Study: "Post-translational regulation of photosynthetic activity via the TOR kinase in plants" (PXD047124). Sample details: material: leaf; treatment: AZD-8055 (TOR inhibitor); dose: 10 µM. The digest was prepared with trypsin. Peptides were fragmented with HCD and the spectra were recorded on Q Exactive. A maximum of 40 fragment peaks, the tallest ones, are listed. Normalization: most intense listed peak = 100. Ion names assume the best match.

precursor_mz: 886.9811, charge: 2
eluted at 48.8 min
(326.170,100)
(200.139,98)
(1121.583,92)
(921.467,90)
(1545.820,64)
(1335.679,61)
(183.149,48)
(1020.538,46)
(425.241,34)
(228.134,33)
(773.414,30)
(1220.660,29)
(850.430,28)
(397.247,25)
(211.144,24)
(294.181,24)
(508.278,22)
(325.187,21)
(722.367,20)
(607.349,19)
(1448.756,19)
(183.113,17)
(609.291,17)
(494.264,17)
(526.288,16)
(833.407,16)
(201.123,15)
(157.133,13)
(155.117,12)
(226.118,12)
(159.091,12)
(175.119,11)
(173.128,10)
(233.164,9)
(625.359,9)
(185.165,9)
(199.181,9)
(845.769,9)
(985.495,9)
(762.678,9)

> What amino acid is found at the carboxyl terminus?
K (lysine).

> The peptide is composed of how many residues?
The peptide has 16 residues.

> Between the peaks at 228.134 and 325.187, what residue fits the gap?
Taking the difference yields 97.053, in agreement with proline (P), residue mass 97.053.

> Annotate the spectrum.
294.181 [y2 +FK]; 494.264 [y4 +AE]; 609.291 [y5 +D]; 722.367 [y6 +L]; 850.430 [y7 +Q]; 921.467 [y8 +A]; 1020.538 [y9 +V]; 1121.583 [y10 +T]; 1220.660 [y11 +V]; 1335.679 [y12 +D]; 1448.756 [y13 +L]; 1545.820 [y14 +P]; 773.414 [y14++]; 228.134 [b2 +NL]; 325.187 [b3 +P]; 833.407 [y7-NH3]; 200.139 [a2]; 173.128 [int VT-CO]; 183.113 [int VT-H2O]; 183.149 [int LP-CO]; 201.123 [int VT]; 211.144 [int LP]; 326.170 [int PLD]; 425.241 [int PLDV]; 526.288 [int PLDVT]; 625.359 [int PLDVTV]

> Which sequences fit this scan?
1. NLPLDVTVAQLDAEFK	probable

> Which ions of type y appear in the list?
y2, y4, y5, y6, y7, y8, y9, y10, y11, y12, y13 and y14.